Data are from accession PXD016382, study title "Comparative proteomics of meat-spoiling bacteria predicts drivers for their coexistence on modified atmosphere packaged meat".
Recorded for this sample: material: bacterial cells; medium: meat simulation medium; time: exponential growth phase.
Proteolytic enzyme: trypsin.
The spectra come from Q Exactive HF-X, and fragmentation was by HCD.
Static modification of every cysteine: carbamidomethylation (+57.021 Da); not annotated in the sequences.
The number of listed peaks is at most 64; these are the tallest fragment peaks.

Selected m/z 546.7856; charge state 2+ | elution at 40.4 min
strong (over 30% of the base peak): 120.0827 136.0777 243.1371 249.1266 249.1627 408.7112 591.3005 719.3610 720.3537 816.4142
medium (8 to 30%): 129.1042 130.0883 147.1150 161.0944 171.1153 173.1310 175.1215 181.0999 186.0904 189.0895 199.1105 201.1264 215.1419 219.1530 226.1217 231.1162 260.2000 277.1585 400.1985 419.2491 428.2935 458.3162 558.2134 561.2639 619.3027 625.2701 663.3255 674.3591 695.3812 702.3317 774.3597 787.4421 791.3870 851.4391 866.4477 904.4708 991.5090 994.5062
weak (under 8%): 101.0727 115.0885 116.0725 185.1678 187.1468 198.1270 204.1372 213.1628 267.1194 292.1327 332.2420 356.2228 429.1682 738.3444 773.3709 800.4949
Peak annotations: 175.12 is y1 +R; 419.25 is y3 +ML; 591.30 is y5 +GD; 719.36 is y6 +Q; 816.41 is y7 +P; 408.71 is y7++; 277.16 is b2 +IY; 702.33 is y6-NH3; 400.20 is y7-NH3++; 249.16 is a2; 101.07 is imm Q; 136.08 is imm Y
Top hit: IYPQGDMLR (0.99)
Intensity explained: 39%
Precursor neutral mass: 1091.557 Da
Stretches of unproven order: I1-Y2, G5-D6, M7-L8